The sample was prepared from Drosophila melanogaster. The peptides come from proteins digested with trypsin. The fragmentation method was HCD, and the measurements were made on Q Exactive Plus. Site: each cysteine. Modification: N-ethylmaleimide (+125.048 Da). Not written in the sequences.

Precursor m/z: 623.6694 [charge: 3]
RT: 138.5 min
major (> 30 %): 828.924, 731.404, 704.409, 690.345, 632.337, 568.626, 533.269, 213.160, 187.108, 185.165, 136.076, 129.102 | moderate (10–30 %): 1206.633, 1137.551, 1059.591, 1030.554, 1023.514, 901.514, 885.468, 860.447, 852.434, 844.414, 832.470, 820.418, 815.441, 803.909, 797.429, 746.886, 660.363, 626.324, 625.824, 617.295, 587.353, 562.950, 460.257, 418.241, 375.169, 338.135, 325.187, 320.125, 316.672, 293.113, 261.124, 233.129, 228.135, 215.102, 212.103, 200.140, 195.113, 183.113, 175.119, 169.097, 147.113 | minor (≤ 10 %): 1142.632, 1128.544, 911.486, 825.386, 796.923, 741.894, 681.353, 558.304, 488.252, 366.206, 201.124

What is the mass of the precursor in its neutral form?
Applying (m/z − 1.00728) × 3 yields 1867.986 Da.

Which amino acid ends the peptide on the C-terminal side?
K, that is, lysine.

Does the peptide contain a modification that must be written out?
Yes. Present: oxidation on M7.

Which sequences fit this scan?
- VLSSYIM[Oxidation]NIQPANFKK - 99%

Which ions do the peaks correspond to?
136.076 = imm(Y), 185.165 = a2, 704.409 = y6, 828.924 = y14++, 129.102 = y1-H2O, 213.160 = b2, 1059.591 = y9, 815.441 = y7-NH3, 320.125 = internal-SSY-H2O, 147.113 = y1, 797.429 = y14-CH4SO++ M+1, 832.470 = y7, 1206.633 = y10, 338.135 = internal-SSY, 660.363 = y11++, 820.418 = y14-NH3++, 885.468 = y15++, 796.923 = y14-CH4SO++, 1142.632 = y10-CH4SO, 741.894 = y12++, 558.304 = internal-PANFK
Probable co-eluting peptide: YPNIELNYEVVDKDR/3 at m/z 622.98, with 175.119 = y1, 261.124 = b2, 375.169 = b3, 418.241 = y3, 488.252 = b4, 533.269 = y4, 617.295 = b5, 632.337 = y5, 731.404 = y6, 860.447 = y7, 1023.514 = y8, 1137.551 = y9